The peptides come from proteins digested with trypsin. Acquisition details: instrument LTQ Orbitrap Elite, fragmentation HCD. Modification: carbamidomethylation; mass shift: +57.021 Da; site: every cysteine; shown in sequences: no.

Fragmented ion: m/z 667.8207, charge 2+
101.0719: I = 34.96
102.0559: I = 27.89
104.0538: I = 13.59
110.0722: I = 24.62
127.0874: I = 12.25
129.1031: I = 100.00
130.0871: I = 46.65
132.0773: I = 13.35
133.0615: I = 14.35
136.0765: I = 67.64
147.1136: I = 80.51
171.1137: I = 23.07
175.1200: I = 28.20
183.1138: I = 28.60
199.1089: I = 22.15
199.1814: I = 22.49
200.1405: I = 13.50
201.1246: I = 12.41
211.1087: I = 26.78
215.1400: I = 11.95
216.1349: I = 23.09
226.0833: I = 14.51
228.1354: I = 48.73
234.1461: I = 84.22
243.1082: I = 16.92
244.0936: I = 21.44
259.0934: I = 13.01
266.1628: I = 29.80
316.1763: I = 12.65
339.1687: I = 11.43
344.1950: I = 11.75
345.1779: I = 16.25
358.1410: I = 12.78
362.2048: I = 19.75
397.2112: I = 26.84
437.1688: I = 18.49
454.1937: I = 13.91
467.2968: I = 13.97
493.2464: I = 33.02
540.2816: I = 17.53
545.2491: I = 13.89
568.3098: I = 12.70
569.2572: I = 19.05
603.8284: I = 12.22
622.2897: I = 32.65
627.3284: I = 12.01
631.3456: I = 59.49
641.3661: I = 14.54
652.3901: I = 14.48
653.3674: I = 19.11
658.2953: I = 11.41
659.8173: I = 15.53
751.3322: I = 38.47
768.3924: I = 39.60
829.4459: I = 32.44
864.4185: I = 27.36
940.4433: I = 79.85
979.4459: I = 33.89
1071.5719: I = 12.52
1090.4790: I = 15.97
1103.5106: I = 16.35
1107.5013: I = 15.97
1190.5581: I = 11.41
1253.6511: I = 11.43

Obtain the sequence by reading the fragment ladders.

Precursor m/z = 667.8207, charge = 2+, neutral mass = 1333.627 Da.

The y ions, taken from the C-terminus, build up from water plus a proton (19.018):
y1 147.1136: +128.0958 = K
y2 234.1461: +87.0325 = S
y3 362.2048: +128.0587 = Q
y4 493.2464: +131.0416 = M
y5 622.2897: +129.0433 = E
y6 751.3322: +129.0425 = E
y7 864.4185: +113.0863 = L/I
y8 979.4459: +115.0274 = D
y9 1107.5013: +128.0554 = Q
Difference between MH+ and the last y ion: 227.13 = possibly A + R, or L/I + N, or Q + V (order not shown)

Putting the steps together: <227.13>QDLEEMQSK. This is not a full sequence. Any L could be I.

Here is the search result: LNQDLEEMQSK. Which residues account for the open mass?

227.13: LN, 227.127 by calculation
The peptide's calculated mass is 1333.618 Da.

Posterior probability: 99%
Explained peaks: 147.11 y_1, 234.15 y_2, 362.20 y_3, 493.25 y_4, 622.29 y_5, 751.33 y_6, 864.42 y_7, 979.45 y_8, 1107.50 y_9, 228.14 b_2, 129.10 y_1-H2O, 130.09 y_1-NH3, 216.13 y_2-H2O, 344.20 y_3-H2O, 345.18 y_3-NH3, 1090.48 y_9-NH3, 545.25 y_9-H2O^2, 211.11 b_2-NH3, 339.17 b_3-NH3, 454.19 b_4-NH3, 200.14 a_2, 101.07 imm. Q, 102.06 imm. E, 104.05 imm. M